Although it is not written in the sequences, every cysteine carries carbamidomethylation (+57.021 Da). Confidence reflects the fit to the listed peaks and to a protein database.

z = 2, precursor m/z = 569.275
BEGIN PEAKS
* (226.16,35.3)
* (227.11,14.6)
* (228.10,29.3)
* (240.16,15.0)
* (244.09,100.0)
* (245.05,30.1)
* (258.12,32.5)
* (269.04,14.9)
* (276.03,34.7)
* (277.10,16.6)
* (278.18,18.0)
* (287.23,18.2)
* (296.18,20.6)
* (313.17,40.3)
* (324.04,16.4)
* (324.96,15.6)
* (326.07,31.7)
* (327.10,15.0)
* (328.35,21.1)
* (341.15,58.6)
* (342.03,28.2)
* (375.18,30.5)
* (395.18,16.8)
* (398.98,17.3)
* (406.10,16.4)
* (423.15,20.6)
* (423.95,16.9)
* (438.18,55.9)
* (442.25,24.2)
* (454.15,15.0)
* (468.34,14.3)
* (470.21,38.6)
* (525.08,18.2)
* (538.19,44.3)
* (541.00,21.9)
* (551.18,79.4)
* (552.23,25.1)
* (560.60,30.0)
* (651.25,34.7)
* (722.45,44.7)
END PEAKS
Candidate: DGNEAIYVEK
Confidence: 99%
Runners-up: none close
Calculated monoisotopic mass: 1136.5350 Da; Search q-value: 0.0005; Neutral mass: 1136.535 Da
Peak annotations:
ion	m/z
y6	722.45
y4	538.19
y2	276.03
y5	651.25
y5^2+	326.07
y3	375.18
p-18^2+	560.60
b3	287.23
b4-17	398.98
b3-18	269.04

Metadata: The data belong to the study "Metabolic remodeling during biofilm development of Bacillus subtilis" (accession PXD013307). This sample is of Bacillus subtilis subsp. subtilis NCIB 3610 = ATCC 6051 = DSM 10 origin. The sample: strain: NCIB 3610; material: pellicle biofilm cells; time: 32 h. The digest was prepared with trypsin. Precursor fragmentation: HCD. Fragment masses are of low resolution, good to about 0.5 m/z.